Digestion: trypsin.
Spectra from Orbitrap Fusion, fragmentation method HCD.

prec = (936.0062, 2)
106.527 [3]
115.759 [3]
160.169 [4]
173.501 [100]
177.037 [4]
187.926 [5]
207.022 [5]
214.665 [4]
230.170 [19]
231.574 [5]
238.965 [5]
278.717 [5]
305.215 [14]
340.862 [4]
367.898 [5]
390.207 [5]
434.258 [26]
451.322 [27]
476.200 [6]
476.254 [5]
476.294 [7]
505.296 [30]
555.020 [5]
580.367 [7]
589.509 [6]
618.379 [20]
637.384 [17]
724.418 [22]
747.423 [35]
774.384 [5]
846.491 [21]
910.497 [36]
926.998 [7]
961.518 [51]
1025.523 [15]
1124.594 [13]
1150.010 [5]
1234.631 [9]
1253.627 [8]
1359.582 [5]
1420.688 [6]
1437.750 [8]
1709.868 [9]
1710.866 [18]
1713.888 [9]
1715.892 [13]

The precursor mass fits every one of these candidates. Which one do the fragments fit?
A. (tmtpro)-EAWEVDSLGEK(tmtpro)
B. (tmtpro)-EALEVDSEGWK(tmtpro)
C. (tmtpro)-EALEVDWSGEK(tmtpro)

Candidate C. For the b and y ions, the match counts are 8 for A, 14 for B and 17 for C.

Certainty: firm, 99%
Annotated peaks:
961.52  b6
910.50  y5
747.42  b4
505.30  b2
451.32  y1
434.26  b1
724.42  y4
846.49  b5
618.38  b3
637.38  y3
1025.52  y6
305.22  cleaved tag
1124.59  y7
1234.63  b8
1437.75  y10
1253.63  y8
927.00  prec-18(2+)
580.37  y2
1420.69  b10